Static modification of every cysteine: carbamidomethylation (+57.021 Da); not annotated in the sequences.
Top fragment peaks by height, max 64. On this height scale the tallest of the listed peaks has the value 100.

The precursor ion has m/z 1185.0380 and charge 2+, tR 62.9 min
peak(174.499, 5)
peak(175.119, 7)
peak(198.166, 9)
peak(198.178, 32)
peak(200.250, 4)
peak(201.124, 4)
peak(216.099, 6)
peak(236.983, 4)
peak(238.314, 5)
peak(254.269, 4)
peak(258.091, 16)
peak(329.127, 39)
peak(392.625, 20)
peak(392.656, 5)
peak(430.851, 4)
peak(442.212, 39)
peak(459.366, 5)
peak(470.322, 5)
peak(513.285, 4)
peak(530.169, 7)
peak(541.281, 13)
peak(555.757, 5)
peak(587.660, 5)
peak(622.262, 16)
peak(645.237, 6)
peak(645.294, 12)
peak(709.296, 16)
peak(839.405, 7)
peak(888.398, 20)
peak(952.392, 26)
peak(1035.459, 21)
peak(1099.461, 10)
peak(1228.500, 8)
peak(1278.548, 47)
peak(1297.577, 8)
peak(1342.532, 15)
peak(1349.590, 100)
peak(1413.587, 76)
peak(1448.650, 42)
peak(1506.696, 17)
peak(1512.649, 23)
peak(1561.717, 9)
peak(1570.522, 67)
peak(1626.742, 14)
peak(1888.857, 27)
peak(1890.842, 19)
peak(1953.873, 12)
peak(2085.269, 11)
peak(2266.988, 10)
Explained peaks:
175.119 → y(1) +R
622.262 → y(5)
709.296 → y(6) +S
952.392 → y(8) +GW
1099.461 → y(9) +F
1228.500 → y(10) +E
1342.532 → y(11) +N
1413.587 → y(12) +A
1512.649 → y(13) +V
1953.873 → y(17)
201.124 → b(2) +LS
645.294 → y(6)-CH4SO
888.398 → y(8)-CH4SO
1035.459 → y(9)-CH4SO
1278.548 → y(11)-CH4SO
1349.590 → y(12)-CH4SO
1448.650 → y(13)-CH4SO
839.405 → b(8)-H2O
329.127 → internal PCA
442.212 → internal PCAL
541.281 → internal PCALV
Match: LSNTPCALVANEFGWSGNM[Oxidation]ER, confident
PTMs: oxidation on M19
Elemental formula: C100H153N29O34S2
Calculated monoisotopic mass: 2368.0576 Da
Intensity explained: 63%
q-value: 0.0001
Residues whose order the peaks leave open: L1-S2, N3-T4, P5-L8, G14-W15, G17-E20

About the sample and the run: Source organism: Schistosoma mansoni. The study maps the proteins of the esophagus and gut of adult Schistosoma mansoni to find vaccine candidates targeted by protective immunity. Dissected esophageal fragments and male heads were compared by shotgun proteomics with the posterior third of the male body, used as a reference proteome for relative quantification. Conditions of this sample: material: esophageal fragment; time: adult, 45 days after mouse infection. The peptides result from digestion with trypsin.